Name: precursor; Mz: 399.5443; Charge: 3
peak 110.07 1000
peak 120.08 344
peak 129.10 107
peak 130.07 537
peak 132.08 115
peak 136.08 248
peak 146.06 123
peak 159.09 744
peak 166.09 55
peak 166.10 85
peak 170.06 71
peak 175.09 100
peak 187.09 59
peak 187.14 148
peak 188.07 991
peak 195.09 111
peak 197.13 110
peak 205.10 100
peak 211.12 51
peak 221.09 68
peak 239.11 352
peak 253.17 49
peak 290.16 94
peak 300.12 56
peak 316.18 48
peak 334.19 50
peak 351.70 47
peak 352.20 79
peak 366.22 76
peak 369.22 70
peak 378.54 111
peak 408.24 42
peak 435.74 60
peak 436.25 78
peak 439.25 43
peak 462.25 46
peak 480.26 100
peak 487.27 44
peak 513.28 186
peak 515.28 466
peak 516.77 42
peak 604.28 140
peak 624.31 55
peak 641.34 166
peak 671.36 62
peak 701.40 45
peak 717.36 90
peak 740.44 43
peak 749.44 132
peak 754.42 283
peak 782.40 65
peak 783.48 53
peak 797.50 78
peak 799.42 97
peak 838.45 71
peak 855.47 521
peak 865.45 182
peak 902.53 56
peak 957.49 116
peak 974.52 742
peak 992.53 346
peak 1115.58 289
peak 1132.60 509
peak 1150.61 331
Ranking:
  HTIQIRQDW, probability 0.99
Modifications: none
Molecular formula: C53H81N17O15
Precursor error: +1.1 ppm
Intensity explained: 37%
Cleavages seen: 7 of 8
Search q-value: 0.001
Protein match: Protein N-lysine methyltransferase METTL21A (METTL21A, Q8WXB1)
Protein's organism: Homo sapiens
Measured neutral mass: 1195.611 Da
Order not fixed by the main ion series: H1-T2
Fragment matches: 110.07 immonium H, 159.09 immonium W, 187.09 y1-H2O, 205.10 y1, 211.12 a2, 239.11 b2, 334.19 b3-H2O, 352.20 b3, 366.22 b6-H2O^2, 439.25 b7^2, 462.25 b4-H2O, 480.26 b4, 513.28 int. IRQD, 604.28 y4, 717.36 y5, 749.44 b6, 974.52 b8-H2O, 992.53 b8

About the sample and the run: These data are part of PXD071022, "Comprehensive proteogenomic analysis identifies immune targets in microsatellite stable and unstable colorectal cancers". The biological material was derived from Homo sapiens. Recorded for this sample: material: primary tumor tissue (colon); clinical group: colorectal adenocarcinoma; extract: HLA class I peptides (W6/32 immunoprecipitation). Prep note: protease digestion skipped. MS instrument: Orbitrap Ascend.